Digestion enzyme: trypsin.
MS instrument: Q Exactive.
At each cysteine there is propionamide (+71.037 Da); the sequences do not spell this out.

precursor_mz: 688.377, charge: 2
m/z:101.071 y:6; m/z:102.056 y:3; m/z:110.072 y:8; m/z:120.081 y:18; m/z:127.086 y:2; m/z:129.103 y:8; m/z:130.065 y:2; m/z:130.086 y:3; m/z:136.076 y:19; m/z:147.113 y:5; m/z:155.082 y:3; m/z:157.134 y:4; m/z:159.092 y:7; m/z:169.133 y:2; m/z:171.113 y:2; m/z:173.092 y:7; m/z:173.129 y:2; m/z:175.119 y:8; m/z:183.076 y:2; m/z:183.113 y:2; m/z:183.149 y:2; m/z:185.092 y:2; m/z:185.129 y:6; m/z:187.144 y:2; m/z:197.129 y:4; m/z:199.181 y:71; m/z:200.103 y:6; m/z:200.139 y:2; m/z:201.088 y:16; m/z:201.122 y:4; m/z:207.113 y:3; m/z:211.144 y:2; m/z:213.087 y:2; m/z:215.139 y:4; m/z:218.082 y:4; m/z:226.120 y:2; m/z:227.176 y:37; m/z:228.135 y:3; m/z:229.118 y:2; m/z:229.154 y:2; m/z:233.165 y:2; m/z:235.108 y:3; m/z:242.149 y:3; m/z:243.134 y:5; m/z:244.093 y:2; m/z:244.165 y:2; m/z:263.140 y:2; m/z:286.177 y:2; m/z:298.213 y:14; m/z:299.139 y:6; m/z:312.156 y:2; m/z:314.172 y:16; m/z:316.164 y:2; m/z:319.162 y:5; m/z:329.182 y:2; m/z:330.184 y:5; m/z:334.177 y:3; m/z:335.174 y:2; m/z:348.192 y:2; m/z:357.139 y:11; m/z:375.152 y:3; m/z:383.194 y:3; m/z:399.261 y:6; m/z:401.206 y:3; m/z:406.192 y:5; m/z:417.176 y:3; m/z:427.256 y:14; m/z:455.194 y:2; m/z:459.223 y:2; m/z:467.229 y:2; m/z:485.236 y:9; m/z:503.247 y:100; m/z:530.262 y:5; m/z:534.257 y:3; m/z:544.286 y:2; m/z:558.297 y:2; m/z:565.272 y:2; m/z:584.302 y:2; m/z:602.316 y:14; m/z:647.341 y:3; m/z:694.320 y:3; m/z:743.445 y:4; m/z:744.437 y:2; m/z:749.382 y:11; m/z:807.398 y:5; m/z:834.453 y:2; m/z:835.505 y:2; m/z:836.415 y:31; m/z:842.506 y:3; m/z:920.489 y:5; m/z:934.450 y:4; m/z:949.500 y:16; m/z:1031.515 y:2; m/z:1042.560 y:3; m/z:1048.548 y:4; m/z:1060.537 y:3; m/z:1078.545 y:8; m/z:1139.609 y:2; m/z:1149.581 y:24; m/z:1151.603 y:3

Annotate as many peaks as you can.
147.113 (y1), 319.162 (y3), 406.192 (y4), 503.247 (y5), 602.316 (y6), 749.382 (y7), 836.415 (y8), 949.500 (y9), 1078.545 (y10), 1149.581 (y11), 227.176 (b2), 298.213 (b3), 427.256 (b4), 129.103 (y1-18), 130.086 (y1-17), 485.236 (y5-18), 584.302 (y6-18), 1060.537 (y10-18), 199.181 (a2), 399.261 (a4), 157.134 (internal IA-28), 169.133 (internal VP-28), 173.092 (internal AE-28), 173.129 (internal IS-28), 183.076 (internal AE-18), 183.113 (internal IS-18), 185.092 (internal PS), 185.129 (internal IA), 197.129 (internal VP), 201.088 (internal AE), 201.122 (internal IS), 207.113 (internal SF-28), 215.139 (internal EI-28), 235.108 (internal SF), 243.134 (internal EI), 314.172 (internal IAE), 316.164 (internal SFV-18), 330.184 (internal ISF-18), 334.177 (internal SFV), 348.192 (internal ISF), 357.139 (internal PSGD), 401.206 (internal AEIS), 102.056 (imm. E), 120.081 (imm. F)

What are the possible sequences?
* LIAEISFVPSGDK: 99%
Likely also present: YYQLLEENFR/2 at m/z 687.84, with 175.119 (y1), 455.194 (b3), 565.272 (y4), 694.320 (y5), 807.398 (y6), 920.489 (y7), 1048.548 (y8)